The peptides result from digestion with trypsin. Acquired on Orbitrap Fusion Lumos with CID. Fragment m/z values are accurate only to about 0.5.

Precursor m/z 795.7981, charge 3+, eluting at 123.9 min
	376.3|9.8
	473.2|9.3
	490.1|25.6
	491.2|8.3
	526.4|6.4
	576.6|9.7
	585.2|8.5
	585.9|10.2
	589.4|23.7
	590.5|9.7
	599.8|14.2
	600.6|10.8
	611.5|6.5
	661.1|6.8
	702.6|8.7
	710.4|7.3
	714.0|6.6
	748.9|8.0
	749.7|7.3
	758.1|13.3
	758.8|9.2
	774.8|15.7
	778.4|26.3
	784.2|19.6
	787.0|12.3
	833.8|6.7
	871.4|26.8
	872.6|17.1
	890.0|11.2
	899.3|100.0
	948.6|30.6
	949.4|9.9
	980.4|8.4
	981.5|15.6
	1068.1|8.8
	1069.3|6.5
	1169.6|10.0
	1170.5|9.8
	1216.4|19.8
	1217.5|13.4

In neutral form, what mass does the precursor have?
2384.372 Da, where the mass equals 3 times (m/z − 1.00728).

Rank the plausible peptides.
[+229.1629]-SLSSGPLPTFPLEQLVNK[+229.1629]
Estimated probability: 0.99

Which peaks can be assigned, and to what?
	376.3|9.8 y1
	473.2|9.3 y2-17
	490.1|25.6 y2
	491.2|8.3 y2 iso1
	526.4|6.4 b9-18^2
	576.6|9.7 ?
	585.2|8.5 y8^2
	585.9|10.2 ?
	589.4|23.7 y3
	590.5|9.7 y3 iso1
	599.8|14.2 b10-18^2
	600.6|10.8 ?
	611.5|6.5 ?
	661.1|6.8 b5
	702.6|8.7 y4
	710.4|7.3 ?
	714.0|6.6 b12^2
	748.9|8.0 y11-18^2
	749.7|7.3 ?
	758.1|13.3 y11^2
	758.8|9.2 ?
	774.8|15.7 ?
	778.4|26.3 b13^2
	784.2|19.6 ?
	787.0|12.3 ?
	833.8|6.7 ?
	871.4|26.8 b7
	872.6|17.1 b7 iso1
	890.0|11.2 b15-18^2
	899.3|100.0 b15^2
	948.6|30.6 b16^2
	949.4|9.9 ?
	980.4|8.4 ?
	981.5|15.6 ?
	1068.1|8.8 ?
	1069.3|6.5 ?
	1169.6|10.0 y8
	1170.5|9.8 ?
	1216.4|19.8 b10
	1217.5|13.4 b10 iso1